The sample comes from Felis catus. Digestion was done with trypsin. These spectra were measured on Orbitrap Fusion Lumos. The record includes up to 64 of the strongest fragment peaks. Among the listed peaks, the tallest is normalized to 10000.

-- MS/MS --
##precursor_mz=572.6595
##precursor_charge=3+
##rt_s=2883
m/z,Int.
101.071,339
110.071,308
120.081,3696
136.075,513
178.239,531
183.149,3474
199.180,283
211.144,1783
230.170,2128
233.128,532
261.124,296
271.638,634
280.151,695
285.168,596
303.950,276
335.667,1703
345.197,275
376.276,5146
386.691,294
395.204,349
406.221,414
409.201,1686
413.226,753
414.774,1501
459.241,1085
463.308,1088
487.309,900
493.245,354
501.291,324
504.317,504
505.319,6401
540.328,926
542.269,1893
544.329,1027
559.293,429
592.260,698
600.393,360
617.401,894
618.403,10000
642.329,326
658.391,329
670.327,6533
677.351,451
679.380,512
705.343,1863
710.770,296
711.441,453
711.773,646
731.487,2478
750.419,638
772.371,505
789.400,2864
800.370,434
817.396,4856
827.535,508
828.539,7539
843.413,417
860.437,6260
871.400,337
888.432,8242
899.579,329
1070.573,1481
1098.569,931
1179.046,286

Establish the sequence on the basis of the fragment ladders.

Precursor m/z 572.6595, charge 3+, neutral mass 1714.957 Da.

y ladder (C-terminus first), start = water + proton (19.018):
y1 376.276: +357.258 = K(+229.16)
y2 505.319: +129.043 = E
y3 618.403: +113.084 = L/I
y4 731.487: +113.084 = L/I
y5 828.539: +97.052 = P
y6 899.579: +71.040 = A
MH+ - last y ion: 816.38 = a stretch of undetermined residues

Stepping through the b ions from the N-terminus, beginning from a proton (1.007):
b2 285.168: +284.161 = possibly Q + R
b3 413.226: +128.058 = Q
b4 542.269: +129.043 = E
b5 670.327: +128.058 = Q
b6 817.396: +147.069 = F
b7 888.432: +71.036 = A
b9 1098.569: +210.137 = possibly L/I + P
The last b ion falls 599.38 short of MH+ minus water, which corresponds to a stretch of undetermined residues

That gives {284.161}QEQFAPLLEK(tmt); these steps do not settle the rest. Read L as L or I.

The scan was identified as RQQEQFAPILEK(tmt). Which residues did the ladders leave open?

284.161: RQ, 284.160 by calculation
Peptide mass: 1714.957 Da (calculated).

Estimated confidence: firm, 99%
Explained peaks:
101.071,immonium Q
120.081,immonium F
183.149,int(PI-CO)
211.144,int(PI)
230.170,tag ion
271.638,b4^2
285.168,b2
335.667,b5^2
376.276,y1
409.201,b6^2
413.226,b3
414.774,y5^2
487.309,y2-H2O
493.245,b8^2
505.319,y2
542.269,b4
600.393,y3-H2O
618.403,y3
642.329,a5
670.327,b5
731.487,y4
789.400,a6
800.370,b6-NH3
817.396,b6
828.539,y5
860.437,a7
871.400,b7-NH3
888.432,b7
899.579,y6
1070.573,a9
1098.569,b9